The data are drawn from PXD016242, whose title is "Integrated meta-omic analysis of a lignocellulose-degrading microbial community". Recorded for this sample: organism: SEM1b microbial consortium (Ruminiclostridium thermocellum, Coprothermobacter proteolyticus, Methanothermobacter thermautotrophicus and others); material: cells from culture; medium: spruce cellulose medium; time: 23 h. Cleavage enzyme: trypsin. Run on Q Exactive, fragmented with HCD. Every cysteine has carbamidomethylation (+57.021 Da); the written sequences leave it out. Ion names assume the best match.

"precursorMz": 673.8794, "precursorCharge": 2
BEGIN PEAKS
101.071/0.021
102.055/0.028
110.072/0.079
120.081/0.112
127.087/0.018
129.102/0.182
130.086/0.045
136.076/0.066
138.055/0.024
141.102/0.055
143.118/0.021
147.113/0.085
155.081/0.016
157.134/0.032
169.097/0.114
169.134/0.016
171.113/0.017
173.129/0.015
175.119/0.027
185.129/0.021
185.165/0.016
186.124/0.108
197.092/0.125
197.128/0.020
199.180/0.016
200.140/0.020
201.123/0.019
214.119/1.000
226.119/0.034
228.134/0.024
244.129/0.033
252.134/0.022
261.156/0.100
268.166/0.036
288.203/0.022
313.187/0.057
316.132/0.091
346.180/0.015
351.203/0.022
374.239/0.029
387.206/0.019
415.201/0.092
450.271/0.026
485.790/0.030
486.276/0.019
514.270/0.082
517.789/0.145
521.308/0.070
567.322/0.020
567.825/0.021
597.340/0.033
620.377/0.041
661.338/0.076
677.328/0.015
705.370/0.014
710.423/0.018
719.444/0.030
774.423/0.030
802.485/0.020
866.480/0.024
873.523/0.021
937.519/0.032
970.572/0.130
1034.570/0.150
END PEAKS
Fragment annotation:
147.113: y1
261.156: y2
374.239: y3
521.308: y4
620.377: y5
719.444: y6
866.480: y7
937.519: y8
1034.570: y9
517.789: y9^2+
567.322: y10^2+
214.119: b2
313.187: b3
129.102: y1-18
130.086: y1-17
244.129: y2-17
802.485: y7-64
873.523: y8-64
970.572: y9-64
485.790: y9-64^2+
197.092: b2-17
186.124: a2
141.102: PA-28 internal
169.097: PA internal
169.134: VP-28 internal
197.128: VP internal
200.140: IN-28 internal
228.134: IN internal
268.166: VPA internal
316.132: PAM(ox) internal
346.180: M(ox)VV internal
415.201: VPAM(ox) internal
514.270: PAM(ox)VV internal
661.338: PAM(ox)VVF internal
120.081: immonium F
567.825: y10^2+ 13C
Possible sequences:
1. VNVPAM(ox)VVFINK 99%
Theoretical neutral mass: 1345.7428 Da; Error: +1.1 ppm; Intensity explained: 82%; Bonds covered: 10 of 11; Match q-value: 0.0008; Protein: Elongation factor Tu (tuf, B5Y989); Location: 126-137; Precursor neutral mass: 1345.744 Da; Specificity: one end was not made by the enzyme; Residues the ladder does not order: V1-N2